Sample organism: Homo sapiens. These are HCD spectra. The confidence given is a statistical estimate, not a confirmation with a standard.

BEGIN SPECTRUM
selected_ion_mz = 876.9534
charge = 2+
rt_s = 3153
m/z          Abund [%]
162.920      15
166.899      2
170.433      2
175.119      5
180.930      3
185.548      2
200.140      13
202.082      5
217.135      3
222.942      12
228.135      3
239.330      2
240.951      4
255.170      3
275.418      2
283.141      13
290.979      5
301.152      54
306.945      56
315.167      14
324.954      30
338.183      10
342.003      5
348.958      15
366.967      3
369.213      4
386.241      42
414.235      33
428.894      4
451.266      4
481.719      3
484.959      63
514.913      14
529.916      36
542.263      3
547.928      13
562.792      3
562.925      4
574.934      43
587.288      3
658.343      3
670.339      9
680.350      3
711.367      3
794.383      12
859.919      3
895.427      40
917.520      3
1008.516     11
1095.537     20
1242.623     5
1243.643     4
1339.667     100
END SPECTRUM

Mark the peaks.
m/z 1339.667: y11
m/z 301.152: b3
m/z 386.241: a4
m/z 895.427: y7
m/z 414.235: b4
m/z 1095.537: y9
m/z 315.167: int. SNL
m/z 283.141: b3-18
m/z 200.140: int. NL-28
m/z 794.383: y6
m/z 1008.516: y8
m/z 338.183: y2
m/z 670.339: y11^2+
m/z 175.119: y1
m/z 1242.623: y10
m/z 202.082: int. SN
m/z 451.266: y3
m/z 228.135: int. NL

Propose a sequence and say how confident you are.
VSNLPFSLTNNDLYR
Confidence in the match: 0.99